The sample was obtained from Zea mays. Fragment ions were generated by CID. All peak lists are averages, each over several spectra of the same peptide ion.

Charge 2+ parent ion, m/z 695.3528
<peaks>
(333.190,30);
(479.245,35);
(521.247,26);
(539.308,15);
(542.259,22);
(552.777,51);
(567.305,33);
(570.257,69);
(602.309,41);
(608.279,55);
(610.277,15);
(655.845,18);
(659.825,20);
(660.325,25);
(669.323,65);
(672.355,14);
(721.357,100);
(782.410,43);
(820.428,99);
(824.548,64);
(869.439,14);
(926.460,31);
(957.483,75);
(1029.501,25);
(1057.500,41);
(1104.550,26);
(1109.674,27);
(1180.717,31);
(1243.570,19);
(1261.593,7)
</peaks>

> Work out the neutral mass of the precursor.
With 1.00728 as the proton mass, (m/z − 1.00728) × 2 = 1388.691 Da.

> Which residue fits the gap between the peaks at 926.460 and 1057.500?
Gap 131.040: methionine (M), residue mass 131.040.

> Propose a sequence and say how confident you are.
#1 ADVFHVLSGMWK	very strong

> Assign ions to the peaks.
y2 (333.190), y8++ (479.245), y4 (521.247), a5 (542.259), y9++ (552.777), b5 (570.257), y10++ (602.309), y5 (608.279), y11++ (659.825), y11++ M+1 (660.325), b6 (669.323), y6 (721.357), b7 (782.410), y7 (820.428), b8 (869.439), b9 (926.460), y8 (957.483), a10 (1029.501), b10 (1057.500), y9 (1104.550), b11 (1243.570)

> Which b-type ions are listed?
b5, b6, b7, b8, b9, b10 and b11.

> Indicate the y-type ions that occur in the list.
y2, y4, y5, y6, y7, y8, y9, y10 and y11.

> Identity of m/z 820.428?
The peak at m/z 820.428 is y7: the last 7 residues (VLSGMWK), charge 1+.